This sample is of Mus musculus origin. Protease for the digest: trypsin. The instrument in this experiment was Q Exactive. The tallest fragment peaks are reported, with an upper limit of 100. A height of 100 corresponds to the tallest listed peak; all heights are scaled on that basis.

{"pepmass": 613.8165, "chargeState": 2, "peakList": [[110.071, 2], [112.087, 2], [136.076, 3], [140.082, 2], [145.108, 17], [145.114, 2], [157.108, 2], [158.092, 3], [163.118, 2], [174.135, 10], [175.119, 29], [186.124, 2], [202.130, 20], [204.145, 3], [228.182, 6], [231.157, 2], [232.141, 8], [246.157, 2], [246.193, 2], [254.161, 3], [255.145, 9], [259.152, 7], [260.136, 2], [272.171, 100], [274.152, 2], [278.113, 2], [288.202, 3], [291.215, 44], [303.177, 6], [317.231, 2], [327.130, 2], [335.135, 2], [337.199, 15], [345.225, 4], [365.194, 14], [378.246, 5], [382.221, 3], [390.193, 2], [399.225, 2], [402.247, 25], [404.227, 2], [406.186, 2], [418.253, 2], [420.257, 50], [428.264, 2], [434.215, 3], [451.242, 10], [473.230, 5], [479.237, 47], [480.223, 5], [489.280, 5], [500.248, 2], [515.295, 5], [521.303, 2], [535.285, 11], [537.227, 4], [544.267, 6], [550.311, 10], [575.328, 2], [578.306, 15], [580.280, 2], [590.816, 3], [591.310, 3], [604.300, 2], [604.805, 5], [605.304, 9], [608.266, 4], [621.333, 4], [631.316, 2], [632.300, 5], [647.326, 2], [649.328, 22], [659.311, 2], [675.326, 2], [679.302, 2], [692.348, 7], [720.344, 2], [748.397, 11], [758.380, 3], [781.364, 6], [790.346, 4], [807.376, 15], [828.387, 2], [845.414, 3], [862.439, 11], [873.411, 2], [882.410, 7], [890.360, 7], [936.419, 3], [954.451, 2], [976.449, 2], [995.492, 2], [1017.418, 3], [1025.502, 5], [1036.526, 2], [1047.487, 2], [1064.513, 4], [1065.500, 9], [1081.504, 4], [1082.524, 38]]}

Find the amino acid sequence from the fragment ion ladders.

For precursor m/z 613.8165 and charge 2+: neutral mass 1225.618 Da.

y series (read from the C-terminus; start 19.018, water plus a proton):
y1 291.215: +272.197 = K(+144.10)
y2 420.257: +129.042 = E
y3 535.285: +115.028 = D
y4 649.328: +114.043 = N
y5 748.397: +99.069 = V
y6 862.439: +114.042 = N
y7 1025.502: +163.063 = Y
From the last y ion up to MH+: 201.12 = G with the terminal +144.10

b ladder as read from the N-terminus, with a proton (1.007) as the base:
b1 202.130: +201.123 = G with the terminal +144.10
b2 365.194: +163.064 = Y
b3 479.237: +114.043 = N
b4 578.306: +99.069 = V
b5 692.348: +114.042 = N
b6 807.376: +115.028 = D
b7 936.419: +129.043 = E
End of the b ladder to MH+ - H2O: 272.20 = K(+144.10)

Matched to [iTRAQ4plex]-GYNVNDEK[iTRAQ4plex], 1225.618 Da calc.

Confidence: 99%
Marked peaks: 291.215 [y1], 420.257 [y2], 535.285 [y3], 649.328 [y4], 748.397 [y5], 862.439 [y6], 1025.502 [y7], 202.130 [b1], 365.194 [b2], 479.237 [b3], 578.306 [b4], 692.348 [b5], 807.376 [b6], 936.419 [b7], 402.247 [y2-H2O], 631.316 [y4-H2O], 632.300 [y4-NH3], 845.414 [y6-NH3], 675.326 [b5-NH3], 790.346 [b6-NH3], 174.135 [a1], 337.199 [a2], 451.242 [a3], 550.311 [a4], 605.304 [precursor-NH3++], 278.113 [int YN], 136.076 [imm(Y)], 145.108 [intact tag]